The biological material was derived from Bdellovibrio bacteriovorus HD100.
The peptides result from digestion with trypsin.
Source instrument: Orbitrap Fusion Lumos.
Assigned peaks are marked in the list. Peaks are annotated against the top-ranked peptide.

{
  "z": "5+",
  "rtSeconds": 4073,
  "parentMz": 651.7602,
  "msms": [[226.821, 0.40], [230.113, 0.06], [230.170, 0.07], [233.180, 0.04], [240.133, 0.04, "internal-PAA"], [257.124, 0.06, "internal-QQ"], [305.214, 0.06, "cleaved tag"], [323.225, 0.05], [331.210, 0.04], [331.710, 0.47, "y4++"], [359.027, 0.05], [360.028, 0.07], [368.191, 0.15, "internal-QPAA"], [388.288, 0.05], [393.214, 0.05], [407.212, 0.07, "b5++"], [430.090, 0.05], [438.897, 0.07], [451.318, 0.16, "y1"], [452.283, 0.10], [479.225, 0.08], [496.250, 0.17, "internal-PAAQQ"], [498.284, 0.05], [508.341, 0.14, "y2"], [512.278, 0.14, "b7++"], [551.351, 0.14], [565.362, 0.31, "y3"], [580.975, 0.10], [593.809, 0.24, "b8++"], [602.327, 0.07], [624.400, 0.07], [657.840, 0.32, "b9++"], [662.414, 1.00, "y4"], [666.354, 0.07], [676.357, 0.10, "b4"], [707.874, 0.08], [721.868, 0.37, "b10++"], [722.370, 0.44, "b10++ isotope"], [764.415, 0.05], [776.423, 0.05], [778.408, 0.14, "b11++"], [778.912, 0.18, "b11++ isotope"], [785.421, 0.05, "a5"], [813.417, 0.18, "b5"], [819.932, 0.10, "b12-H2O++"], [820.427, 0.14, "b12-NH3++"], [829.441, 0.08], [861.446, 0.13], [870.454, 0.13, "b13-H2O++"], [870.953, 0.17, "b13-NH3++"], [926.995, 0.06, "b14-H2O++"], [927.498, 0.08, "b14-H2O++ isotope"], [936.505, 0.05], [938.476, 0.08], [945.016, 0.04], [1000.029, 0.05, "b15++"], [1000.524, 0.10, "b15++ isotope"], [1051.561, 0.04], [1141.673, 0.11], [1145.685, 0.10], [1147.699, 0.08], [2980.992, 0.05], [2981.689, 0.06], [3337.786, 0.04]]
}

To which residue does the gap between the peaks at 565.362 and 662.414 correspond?
Difference 97.052, in line with proline (P) (residue mass 97.053).

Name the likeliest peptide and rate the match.
(+304.21)-GEGQHPLYQQLTTLQPAAQQVPGGK(+304.21) (0.99)

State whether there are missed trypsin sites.
No missed cleavages.